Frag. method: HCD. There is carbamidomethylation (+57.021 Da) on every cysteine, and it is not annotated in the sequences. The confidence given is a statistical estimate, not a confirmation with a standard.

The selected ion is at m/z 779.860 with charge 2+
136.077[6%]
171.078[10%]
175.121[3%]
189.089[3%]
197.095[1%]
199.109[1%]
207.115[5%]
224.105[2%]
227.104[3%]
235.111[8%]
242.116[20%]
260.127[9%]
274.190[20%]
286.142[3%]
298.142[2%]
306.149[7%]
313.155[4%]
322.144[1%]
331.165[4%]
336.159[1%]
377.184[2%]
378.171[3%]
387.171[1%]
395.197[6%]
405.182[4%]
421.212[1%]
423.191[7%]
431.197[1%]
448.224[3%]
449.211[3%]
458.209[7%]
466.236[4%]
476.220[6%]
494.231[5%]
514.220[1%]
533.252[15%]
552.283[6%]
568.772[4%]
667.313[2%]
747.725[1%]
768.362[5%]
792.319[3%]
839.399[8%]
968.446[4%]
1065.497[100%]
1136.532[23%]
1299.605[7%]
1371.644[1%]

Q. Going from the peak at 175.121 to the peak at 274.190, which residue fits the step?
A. The residue matching the gap of 99.069 is valine (V), residue mass 99.068.

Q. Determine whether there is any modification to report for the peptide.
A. No, nothing to report.

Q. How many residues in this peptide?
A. The peptide is 14 residues long.

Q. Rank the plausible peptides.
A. STAYAPEATDYDVR
Certainty: 99%

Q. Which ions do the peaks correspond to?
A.
ion	m/z
y1	175.12
y2	274.19
y4	552.28
y5	667.31
y6	768.36
y7	839.40
y8	968.45
y9	1065.50
y9(2+)	533.25
y10	1136.53
y10(2+)	568.77
y11	1299.61
b2	189.09
b3	260.13
b4	423.19
b5	494.23
b2-18	171.08
b3-18	242.12
b4-18	405.18
b5-18	476.22
a4	395.20
a5	466.24
internal-PE-28	199.11
internal-AY-28	207.12
internal-PE	227.10
internal-AY	235.11
internal-APE	298.14
internal-AYA	306.15
internal-TAY	336.16
internal-YDV	378.17
internal-PEATD	514.22
imm(Y)	136.08